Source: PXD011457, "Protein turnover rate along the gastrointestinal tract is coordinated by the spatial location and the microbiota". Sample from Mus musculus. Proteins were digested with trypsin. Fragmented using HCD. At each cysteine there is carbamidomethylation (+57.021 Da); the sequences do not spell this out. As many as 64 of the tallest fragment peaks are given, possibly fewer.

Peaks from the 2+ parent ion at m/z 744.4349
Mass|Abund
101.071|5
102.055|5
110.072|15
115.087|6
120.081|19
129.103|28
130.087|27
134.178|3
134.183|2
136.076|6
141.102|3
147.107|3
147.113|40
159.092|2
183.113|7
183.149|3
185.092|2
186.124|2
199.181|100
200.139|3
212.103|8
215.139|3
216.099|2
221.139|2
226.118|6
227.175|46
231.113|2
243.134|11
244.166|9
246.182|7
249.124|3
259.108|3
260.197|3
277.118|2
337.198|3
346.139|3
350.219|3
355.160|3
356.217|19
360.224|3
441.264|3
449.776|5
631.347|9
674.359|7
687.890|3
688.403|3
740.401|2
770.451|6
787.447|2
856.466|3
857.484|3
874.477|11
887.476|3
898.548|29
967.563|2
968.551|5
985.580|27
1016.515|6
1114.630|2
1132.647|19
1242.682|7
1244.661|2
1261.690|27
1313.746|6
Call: LIEFSPLRATNVK [99%]
Modifications: none
Monoisotopic mass: 1486.8508 Da
Error: +3.0 ppm
Backbone bonds with an ion: 9 of 12
Organism: Mus musculus
Neutral mass: 1486.855 Da
Residues the ladder does not order: P6-L7, R8-T10
Peak annotations: 147.11 [y1 +K], 246.18 [y2 +V], 360.22 [y3 +N], 688.40 [y6 +RAT], 898.55 [y8 +PL], 449.78 [y8^2], 985.58 [y9 +S], 1132.65 [y10 +F], 1261.69 [y11 +E], 631.35 [y11^2], 687.89 [y12^2 +I], 227.18 [b2 +LI], 356.22 [b3 +E], 1242.68 [b11], 129.10 [y1-H2O], 130.09 [y1-NH3], 441.26 [y8-NH3^2], 967.56 [y9-H2O], 968.55 [y9-NH3], 1114.63 [y10-H2O], 1244.66 [y11-NH3], 199.18 [a2], 185.09 [internal SP], 215.14 [internal IE-CO], 216.10 [internal TN], 243.13 [internal IE], 249.12 [internal EF-CO], 259.11 [internal EF-H2O], 277.12 [internal EF], 102.06 [immonium E], 120.08 [immonium F]